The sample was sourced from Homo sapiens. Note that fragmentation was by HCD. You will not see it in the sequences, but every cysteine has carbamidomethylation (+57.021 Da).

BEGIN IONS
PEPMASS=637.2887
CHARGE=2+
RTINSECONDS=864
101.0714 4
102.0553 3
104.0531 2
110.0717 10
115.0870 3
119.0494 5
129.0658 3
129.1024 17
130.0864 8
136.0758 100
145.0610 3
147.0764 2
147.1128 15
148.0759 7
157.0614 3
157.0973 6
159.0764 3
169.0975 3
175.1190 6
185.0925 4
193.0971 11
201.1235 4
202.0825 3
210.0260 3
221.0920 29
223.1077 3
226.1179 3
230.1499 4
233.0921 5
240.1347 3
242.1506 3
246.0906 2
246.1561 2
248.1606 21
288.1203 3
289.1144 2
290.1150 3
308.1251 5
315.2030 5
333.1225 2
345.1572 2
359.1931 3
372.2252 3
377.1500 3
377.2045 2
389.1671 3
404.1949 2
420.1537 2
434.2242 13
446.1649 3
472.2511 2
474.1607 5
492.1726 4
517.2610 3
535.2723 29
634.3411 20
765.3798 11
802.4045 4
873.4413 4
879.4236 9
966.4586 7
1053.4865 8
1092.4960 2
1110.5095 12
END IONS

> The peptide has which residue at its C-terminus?
Residue: lysine (K).

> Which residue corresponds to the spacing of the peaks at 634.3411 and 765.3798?
The peaks are 131.0387 apart, matching methionine (M) with residue mass 131.0405.

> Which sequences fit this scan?
YGSSNMVTGETK (99%)

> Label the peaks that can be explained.
102.0553 = Imm-E; 104.0531 = Imm-M; 129.1024 = y1-H2O; 130.0864 = y1-NH3; 136.0758 = Imm-Y; 145.0610 = int. GS; 147.1128 = y1; 159.0764 = int. TG; 193.0971 = a2; 201.1235 = int. VT; 202.0825 = int. SN; 221.0920 = b2; 230.1499 = y2-H2O; 246.0906 = int. NM; 248.1606 = y2; 288.1203 = int. TGE; 289.1144 = int. SSN; 290.1150 = b3-H2O; 308.1251 = b3; 333.1225 = int. SNM; 345.1572 = int. NMV; 359.1931 = y3-H2O; 377.1500 = b4-H2O; 377.2045 = y3; 389.1671 = int. TGET; 420.1537 = int. SSNM; 434.2242 = y4; 492.1726 = b5-NH3; 517.2610 = y5-H2O; 535.2723 = y5; 634.3411 = y6; 765.3798 = y7; 879.4236 = y8; 966.4586 = y9; 1053.4865 = y10; 1092.4960 = y11-H2O; 1110.5095 = y11